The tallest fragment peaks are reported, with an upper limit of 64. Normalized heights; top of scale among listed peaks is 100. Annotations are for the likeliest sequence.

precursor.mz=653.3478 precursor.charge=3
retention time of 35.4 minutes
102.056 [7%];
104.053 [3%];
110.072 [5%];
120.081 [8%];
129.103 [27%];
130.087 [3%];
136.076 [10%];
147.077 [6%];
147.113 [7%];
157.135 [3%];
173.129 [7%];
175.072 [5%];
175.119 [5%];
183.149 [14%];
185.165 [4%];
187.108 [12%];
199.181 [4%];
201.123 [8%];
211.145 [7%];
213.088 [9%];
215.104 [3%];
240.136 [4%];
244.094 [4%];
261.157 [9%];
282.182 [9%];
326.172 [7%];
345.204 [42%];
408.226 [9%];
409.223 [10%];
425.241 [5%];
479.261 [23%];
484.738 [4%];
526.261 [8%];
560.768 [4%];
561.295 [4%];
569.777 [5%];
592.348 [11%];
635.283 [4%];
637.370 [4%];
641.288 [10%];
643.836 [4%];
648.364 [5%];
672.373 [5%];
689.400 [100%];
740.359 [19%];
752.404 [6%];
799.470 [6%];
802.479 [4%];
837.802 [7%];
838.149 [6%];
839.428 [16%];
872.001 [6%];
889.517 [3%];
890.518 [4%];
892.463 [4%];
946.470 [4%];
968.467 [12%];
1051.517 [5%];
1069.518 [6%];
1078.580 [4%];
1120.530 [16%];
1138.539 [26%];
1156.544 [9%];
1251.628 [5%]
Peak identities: 147.113 -> y(1), 261.157 -> y(2), 408.226 -> y(3), 479.261 -> y(4), 240.136 -> y(4)++, 592.348 -> y(5), 689.400 -> y(6), 345.204 -> y(6)++, 802.479 -> y(7), 889.517 -> y(8), 175.072 -> b(2), 641.288 -> b(6), 740.359 -> b(7), 839.428 -> b(8), 968.467 -> b(9), 484.738 -> b(9)++, 1069.518 -> b(10), 1156.544 -> b(11), 129.103 -> y(1)-H2O, 130.087 -> y(1)-NH3, 672.373 -> y(6)-NH3, 244.094 -> b(3)-H2O, 1051.517 -> b(10)-H2O, 526.261 -> b(10)-H2O++, 1138.539 -> b(11)-H2O, 569.777 -> b(11)-H2O++, 1251.628 -> b(12)-H2O, 147.077 -> a(2), 173.129 -> SL-CO internal, 183.149 -> IP-CO internal, 201.123 -> SL internal, 211.145 -> IP internal, 282.182 -> PIA internal, 102.056 -> imm. E, 110.072 -> imm. H, 120.081 -> imm. F, 890.518 -> y(8) iso1
Candidates, best first:
- SSSLEHVVETSIPIAFNK - 99%
Mods: none | Molecular formula: C87H140N22O29 | Backbone bonds with an ion: 13 of 17 | From protein: Conserved hypothetical archaeal protein (MMP0241, Q6M0M9) | Residues: 45-62 | Protein's organism: Methanococcus maripaludis | Neutral mass: 1957.022 Da | Residues the ladder does not order: S3-H6

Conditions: The study covers Nitratidesulfovibrio vulgaris str. Hildenborough and Methanococcus maripaludis S2. Recorded for this sample: treatment: monoculture; material: whole cells; medium: CCMA medium, anaerobic, 37 °C; time: stationary phase. Protein cleavage by trypsin. Run on Orbitrap Exploris 480, fragmented with HCD.